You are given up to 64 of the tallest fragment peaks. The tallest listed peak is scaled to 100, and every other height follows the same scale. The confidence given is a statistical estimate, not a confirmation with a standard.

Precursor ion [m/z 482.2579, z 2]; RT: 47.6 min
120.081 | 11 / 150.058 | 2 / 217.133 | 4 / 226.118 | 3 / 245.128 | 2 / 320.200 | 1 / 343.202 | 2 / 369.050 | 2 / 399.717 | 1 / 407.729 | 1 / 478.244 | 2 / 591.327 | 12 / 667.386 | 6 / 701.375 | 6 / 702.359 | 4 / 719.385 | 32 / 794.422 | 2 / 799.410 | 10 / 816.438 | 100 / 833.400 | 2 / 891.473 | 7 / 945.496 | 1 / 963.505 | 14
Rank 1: FPQLRATM (very high)
Modifications: none | Precursor error: +0.5 ppm | Matched intensity: 92% | Backbone bonds with an ion: 5 of 7 | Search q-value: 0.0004 | From protein: Annexin A7 (ANXA7, P20073) | Residues: 373-380 | Taxon: Homo sapiens | Precursor neutral mass: 962.501 Da
Peaks accounted for: 120.081 (imm. F); 150.058 (y1+); 217.133 (a2+); 226.118 (internal-PQ); 245.128 (b2+); 399.717 (y7-H2O++); 407.729 (b7++); 478.244 (y4+); 591.327 (y5+); 667.386 (internal-PQLRAT); 701.375 (y6-H2O+); 702.359 (y6-NH3+); 719.385 (y6+); 799.410 (y7-NH3+); 816.438 (y7+); 963.505 (parent+)

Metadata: The material is from Homo sapiens. Cells lysed, HLA-I complexes immunoprecipitated with W6/32, peptides acid-eluted, RP-HPLC fractionated (odd/even pools without beta2-microglobulin), label-free LC-MS/MS on Orbitrap Fusion Lumos with de novo sequencing. Conditions of this sample: strain: C8166; material: T cell line cells; treatment: HIV-1 IIIB infection; extract: HLA class I-bound peptides (W6/32 immunoprecipitation). Sample preparation did not include digestion with a protease. Data acquired on Orbitrap Fusion Lumos.